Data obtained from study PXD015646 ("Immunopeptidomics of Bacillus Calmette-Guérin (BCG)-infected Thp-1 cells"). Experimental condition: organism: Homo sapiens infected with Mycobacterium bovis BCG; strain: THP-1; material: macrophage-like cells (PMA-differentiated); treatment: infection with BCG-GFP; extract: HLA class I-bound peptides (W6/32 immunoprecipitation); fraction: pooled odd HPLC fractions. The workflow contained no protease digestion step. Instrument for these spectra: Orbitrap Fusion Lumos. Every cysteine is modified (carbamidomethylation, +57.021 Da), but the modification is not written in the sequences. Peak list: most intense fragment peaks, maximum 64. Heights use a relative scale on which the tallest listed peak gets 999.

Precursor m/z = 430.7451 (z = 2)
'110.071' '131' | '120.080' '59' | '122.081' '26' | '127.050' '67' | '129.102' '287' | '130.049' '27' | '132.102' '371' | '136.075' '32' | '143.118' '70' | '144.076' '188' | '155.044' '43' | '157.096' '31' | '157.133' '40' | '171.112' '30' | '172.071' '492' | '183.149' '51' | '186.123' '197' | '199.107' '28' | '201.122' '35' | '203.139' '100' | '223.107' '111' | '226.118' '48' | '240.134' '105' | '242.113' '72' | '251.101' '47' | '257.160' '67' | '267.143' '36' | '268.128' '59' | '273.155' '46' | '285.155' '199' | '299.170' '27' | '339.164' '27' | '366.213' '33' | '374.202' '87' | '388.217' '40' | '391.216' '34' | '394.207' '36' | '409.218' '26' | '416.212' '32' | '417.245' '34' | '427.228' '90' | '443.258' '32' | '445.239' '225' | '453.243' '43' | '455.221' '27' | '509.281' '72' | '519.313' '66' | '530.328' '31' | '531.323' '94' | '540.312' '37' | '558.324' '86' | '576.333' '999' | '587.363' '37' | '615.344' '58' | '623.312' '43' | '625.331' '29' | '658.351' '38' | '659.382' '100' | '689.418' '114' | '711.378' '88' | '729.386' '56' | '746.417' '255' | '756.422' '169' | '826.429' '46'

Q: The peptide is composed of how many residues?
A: Number of residues: 9.

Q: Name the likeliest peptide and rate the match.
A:
1. NGIGKSTAL, probability 99%

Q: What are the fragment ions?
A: y_6 = 576.33; b_2 = 172.07; y_1 = 132.10; b_3 = 285.16; int GK = 186.12; a_2 = 144.08; y_7 = 689.42; y_2 = 203.14; b_8-H2O = 711.38; int GKST = 374.20; y_6-H2O = 558.32; int GI-CO = 143.12; a_3 = 257.16; y_5 = 519.31; b_3-NH3 = 268.13; b_8 = 729.39; int GKS = 273.16; b_5-NH3 = 453.24; b_2-NH3 = 155.04; int KSTA = 388.22; b_7 = 658.35; b_3-H2O = 267.14; y_4 = 391.22; int GI = 171.11

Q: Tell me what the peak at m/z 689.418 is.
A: You are looking at y_7 at m/z 689.418, which corresponds to the last 7 residues (IGKSTAL), charge 1+.

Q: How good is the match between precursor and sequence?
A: Theoretical m/z 430.7454; mass error -0.8 ppm.